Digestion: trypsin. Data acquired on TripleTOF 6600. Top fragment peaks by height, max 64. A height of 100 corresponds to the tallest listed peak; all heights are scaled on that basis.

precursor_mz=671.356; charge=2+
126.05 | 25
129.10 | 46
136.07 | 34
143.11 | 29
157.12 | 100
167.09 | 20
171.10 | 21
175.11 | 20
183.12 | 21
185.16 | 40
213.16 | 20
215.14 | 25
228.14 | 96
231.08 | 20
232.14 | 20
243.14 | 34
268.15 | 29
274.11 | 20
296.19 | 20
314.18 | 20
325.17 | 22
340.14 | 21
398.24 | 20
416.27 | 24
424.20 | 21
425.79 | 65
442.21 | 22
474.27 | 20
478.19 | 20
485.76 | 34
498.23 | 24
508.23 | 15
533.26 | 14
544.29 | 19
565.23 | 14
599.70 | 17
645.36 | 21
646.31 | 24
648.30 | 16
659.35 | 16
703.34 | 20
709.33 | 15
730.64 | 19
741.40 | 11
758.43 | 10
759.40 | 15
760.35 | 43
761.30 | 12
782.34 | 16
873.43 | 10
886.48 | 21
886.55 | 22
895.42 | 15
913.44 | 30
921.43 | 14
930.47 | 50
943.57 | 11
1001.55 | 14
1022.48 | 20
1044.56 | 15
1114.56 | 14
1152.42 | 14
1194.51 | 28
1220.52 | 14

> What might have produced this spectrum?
{"VGAAIGINGDIEGR": 0.99}

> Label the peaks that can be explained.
{"y2": 232.14, "y4": 474.27, "y6": 646.31, "y7": 760.35, "y8": 873.43, "y9": 930.47, "y11": 1114.56, "b3": 228.14, "y9-NH3": 913.44}